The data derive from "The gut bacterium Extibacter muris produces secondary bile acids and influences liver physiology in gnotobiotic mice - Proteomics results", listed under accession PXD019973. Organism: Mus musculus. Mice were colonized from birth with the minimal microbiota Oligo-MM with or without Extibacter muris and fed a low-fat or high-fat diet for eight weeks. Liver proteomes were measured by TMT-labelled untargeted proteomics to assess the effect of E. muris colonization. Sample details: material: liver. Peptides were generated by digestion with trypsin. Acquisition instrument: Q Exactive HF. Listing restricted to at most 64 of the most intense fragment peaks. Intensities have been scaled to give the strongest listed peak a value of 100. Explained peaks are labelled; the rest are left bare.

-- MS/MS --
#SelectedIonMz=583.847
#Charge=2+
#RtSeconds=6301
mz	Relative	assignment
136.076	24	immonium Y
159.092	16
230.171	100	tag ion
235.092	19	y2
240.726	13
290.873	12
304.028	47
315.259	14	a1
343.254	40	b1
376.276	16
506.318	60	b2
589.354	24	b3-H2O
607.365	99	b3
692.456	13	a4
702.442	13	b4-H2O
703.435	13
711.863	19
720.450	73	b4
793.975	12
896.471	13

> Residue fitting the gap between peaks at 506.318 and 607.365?
The residue matching the gap of 101.047 is threonine (T), residue mass 101.048.

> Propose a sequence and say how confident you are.
[+229.1629]-LYTLVLTD (strong); or [+229.1629]-LYTLVITD (very weak)